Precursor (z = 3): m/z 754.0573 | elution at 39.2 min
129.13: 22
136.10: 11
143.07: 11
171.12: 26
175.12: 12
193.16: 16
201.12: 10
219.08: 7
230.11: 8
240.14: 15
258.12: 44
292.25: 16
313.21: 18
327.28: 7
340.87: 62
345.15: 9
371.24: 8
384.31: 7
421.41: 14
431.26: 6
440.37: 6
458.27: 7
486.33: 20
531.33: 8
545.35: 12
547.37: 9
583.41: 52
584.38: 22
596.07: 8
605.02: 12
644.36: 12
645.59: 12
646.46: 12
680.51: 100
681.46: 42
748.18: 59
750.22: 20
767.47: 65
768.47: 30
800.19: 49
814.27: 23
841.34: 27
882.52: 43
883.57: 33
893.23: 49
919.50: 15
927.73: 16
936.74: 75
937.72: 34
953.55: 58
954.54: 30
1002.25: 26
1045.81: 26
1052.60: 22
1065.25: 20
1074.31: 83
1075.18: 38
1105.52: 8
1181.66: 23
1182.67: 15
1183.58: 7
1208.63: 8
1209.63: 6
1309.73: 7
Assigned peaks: y1 175.12, y4 486.33, y5 583.41, y5^2 292.25, y6 680.51, y6^2 340.87, y7 767.47, y7^2 384.31, y8 882.52, y9 953.55, y10 1052.60, y11 1181.66, y12 1309.73, y15^2 800.19, y17^2 893.23, y19^2 1002.25, y20^2 1045.81, y21^2 1074.31, b2 171.12, b3 258.12, b12 1208.63, b12^2 605.02, y21-18^2 1065.25, b3-18 240.14, b5-18 458.27, b6-18 545.35, b7-18 644.36, b11-18^2 531.33, a2 143.07, a3 230.11, b4-18 or y3-18 371.24, b12-18^2 or y17^3 596.07, b19-18^2 or y18-18^2 927.73, y18^2 or b19^2 936.74, precursor-18^3 748.18, y5+i 584.38, y6+i 681.46, y7+i 768.47, y9+i 954.54, y11+i 1182.67, b12+i 1209.63
Assignment: IGSMSSVTSTKEVADSPPPLTR
Estimated confidence: 99%
Modified residues: none | Elemental formula: C95H162N26O35S | Monoisotopic mass: 2259.1417 Da | Bond coverage: 15 of 21 | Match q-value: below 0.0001 | From protein: Protein ITPRID2 (Itprid2, Q922B9) | Protein positions: 266-287 | Organism: Mus musculus | Observed mass: 2259.150 Da | Residues whose order the peaks leave open: M4-S5, S6-V7, T8-T10, P19-T21

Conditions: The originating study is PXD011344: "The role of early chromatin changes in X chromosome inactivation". Derived from Mus musculus. Sample conditions: strain: TX1072 female embryonic stem cell line or derived clone; material: embryonic stem cell nuclear extract; extract: anti-FLAG immunoprecipitation, on-bead digest. Peptides were produced with trypsin as the protease. Mass spectrometer: Orbitrap Fusion. Fragmentation method: HCD. Fragments were measured at unit resolution, so match them within 0.5 m/z.